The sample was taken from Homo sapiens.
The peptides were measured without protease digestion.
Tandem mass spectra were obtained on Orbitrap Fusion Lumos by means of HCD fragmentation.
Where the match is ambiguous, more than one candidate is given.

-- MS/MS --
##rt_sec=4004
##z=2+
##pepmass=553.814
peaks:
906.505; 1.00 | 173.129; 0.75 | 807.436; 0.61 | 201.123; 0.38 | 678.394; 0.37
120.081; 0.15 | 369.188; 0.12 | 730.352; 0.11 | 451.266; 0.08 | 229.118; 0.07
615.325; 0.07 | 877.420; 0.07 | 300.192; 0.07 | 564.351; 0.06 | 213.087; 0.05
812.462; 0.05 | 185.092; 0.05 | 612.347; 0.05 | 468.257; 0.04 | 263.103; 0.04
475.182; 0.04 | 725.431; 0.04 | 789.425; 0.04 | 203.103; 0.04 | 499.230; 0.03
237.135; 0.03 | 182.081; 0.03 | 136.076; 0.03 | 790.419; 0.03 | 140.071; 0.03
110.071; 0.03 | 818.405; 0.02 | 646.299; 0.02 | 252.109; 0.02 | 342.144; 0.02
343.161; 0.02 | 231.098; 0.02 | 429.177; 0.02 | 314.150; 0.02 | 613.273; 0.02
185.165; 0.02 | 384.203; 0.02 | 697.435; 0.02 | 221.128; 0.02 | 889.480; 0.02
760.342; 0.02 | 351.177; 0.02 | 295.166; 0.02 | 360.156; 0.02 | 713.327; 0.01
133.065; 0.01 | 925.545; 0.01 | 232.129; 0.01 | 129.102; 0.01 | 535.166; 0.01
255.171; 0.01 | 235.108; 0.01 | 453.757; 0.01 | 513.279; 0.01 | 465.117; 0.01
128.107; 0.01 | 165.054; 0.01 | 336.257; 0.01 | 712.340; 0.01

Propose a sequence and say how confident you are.
SIVENIRIY
Estimated probability: 99%
Could also be: none

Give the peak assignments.
906.505 = y7; 173.129 = a2; 807.436 = y6; 201.123 = b2; 678.394 = y5; 451.266 = y3; 229.118 = VE internal; 300.192 = b3; 564.351 = y4; 812.462 = b7; 789.425 = y6-H2O; 182.081 = y1; 136.076 = immonium Y; 343.161 = VEN internal; 889.480 = y7-NH3; 295.166 = y2; 925.545 = b8; 453.757 = y7 2+; 513.279 = ENIR internal